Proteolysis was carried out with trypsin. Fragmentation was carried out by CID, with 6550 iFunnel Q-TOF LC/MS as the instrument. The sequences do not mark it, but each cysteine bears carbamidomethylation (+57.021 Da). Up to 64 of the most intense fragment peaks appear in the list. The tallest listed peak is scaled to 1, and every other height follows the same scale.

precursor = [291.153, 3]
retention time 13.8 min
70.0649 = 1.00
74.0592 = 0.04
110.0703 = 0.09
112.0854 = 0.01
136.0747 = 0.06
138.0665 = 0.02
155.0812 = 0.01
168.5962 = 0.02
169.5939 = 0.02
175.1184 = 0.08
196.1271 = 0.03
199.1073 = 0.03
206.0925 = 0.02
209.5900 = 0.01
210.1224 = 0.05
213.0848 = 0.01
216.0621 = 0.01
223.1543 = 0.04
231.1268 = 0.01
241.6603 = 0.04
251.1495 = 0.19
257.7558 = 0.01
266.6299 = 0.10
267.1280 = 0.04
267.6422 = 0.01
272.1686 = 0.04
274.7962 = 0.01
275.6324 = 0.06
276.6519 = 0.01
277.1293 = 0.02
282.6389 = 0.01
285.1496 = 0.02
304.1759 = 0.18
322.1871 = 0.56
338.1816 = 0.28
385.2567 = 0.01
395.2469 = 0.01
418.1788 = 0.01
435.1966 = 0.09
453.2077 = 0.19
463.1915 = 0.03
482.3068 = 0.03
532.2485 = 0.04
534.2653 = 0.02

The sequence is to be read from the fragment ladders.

With a charge of 3+, the precursor at m/z 291.153 amounts to 870.437 Da as a neutral molecule.

y ions read from the C-terminal end; the starting point is water plus a proton (19.018):
y1 175.1184: +156.1006 = R
y2 338.1816: +163.0632 = Y
y3 453.2077: +115.0261 = D
From the end of the y ladder to the whole peptide (MH+): 418.24 = an unread stretch

The b ions, taken from the N-terminus, build up from a proton (1.007):
b2 251.1495: +250.1422 = possibly H + L/I (order not shown)
b3 322.1871: +71.0376 = A
b5 534.2653: +212.0782 = possibly D + P (order not shown)
Step from the final b ion to the whole peptide (MH+ - H2O): 319.17 = possibly R + Y (order not shown)

Given the precursor mass, the b ion at 322.1871 and the y ion at 453.2077 break bonds that are 97.06 apart: P

That gives <gap 250.1422>APDYR; these steps do not settle the rest.

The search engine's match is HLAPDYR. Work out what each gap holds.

250.1422: HL, 250.143 by calculation
Its calculated mass is 870.435 Da, and the precursor gives 870.437.

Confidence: 99%
Labelled peaks: y1 at 175.1184, y2 at 338.1816, y2++ at 169.5939, y3 at 453.2077, y4++ at 275.6324, b2 at 251.1495, b3 at 322.1871, b4++ at 210.1224, b5 at 534.2653, y3-H2O at 435.1966, y4-H2O at 532.2485, y4-H2O++ at 266.6299, b3-H2O at 304.1759, a2 at 223.1543, p-H2O+++ at 285.1496, int PD at 213.0848, imm. P at 70.0649, imm. H at 110.0703, imm. R-NH3 at 112.0854, imm. Y at 136.0747